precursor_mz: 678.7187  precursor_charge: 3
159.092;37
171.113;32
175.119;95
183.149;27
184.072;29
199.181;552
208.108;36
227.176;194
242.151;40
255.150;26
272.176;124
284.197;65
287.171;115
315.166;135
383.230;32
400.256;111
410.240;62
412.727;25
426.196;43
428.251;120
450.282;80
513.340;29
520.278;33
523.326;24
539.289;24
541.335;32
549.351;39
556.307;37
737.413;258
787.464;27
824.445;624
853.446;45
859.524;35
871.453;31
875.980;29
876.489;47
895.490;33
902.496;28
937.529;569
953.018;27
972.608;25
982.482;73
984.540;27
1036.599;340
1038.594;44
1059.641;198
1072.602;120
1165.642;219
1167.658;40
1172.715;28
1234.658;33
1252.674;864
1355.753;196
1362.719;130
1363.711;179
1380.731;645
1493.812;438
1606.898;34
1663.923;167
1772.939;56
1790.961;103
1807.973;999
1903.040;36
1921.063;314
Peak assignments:
  175.119 y1 +R
  450.282 y3 +FK
  549.351 y4 +V
  737.413 y6 +GM
  824.445 y7 +S
  412.727 y7^2
  937.529 y8 +L
  1036.599 y9 +V
  1165.642 y10 +E
  1252.674 y11 +S
  1380.731 y12 +Q
  1493.812 y13 +L
  1606.898 y14 +L
  1663.923 y15 +G
  875.980 y16^2 +S
  1807.973 y17 +G
  1921.063 y18 +L
  227.176 b2 +IL
  284.197 b3 +G
  428.251 b5 +SG
  541.335 b6 +L
  1234.658 y11-H2O
  1362.719 y12-H2O
  1363.711 y12-NH3
  1790.961 y17-NH3
  895.490 y17-H2O^2
  1903.040 y18-H2O
  410.240 b5-H2O
  523.326 b6-H2O
  199.181 a2
  400.256 a5
  513.340 a6
  171.113 int LG
  242.151 int LQ
  315.166 int LGSG
  876.489 y16^2 M+1
Call: ILGSGLLQSEVLSGMVFKR, probability 99%
Calculated mass: 2033.1343 Da
Precursor mass error: -0.0 ppm
Explained intensity: 83%
Bonds covered: 16 of 18
Precursor neutral mass: 2033.134 Da

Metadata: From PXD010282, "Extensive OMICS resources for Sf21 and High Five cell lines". Organisms in this study: Spodoptera frugiperda and Trichoplusia ni. Recorded for this sample: strain: High Five; material: cells; extract: tryptic peptides, high pH reversed-phase prefractionated; method: MaxQuant Andromeda peak list, HCD FTMS. The peptides come from proteins digested with trypsin. Note that fragments of known charge are reported as if singly charged.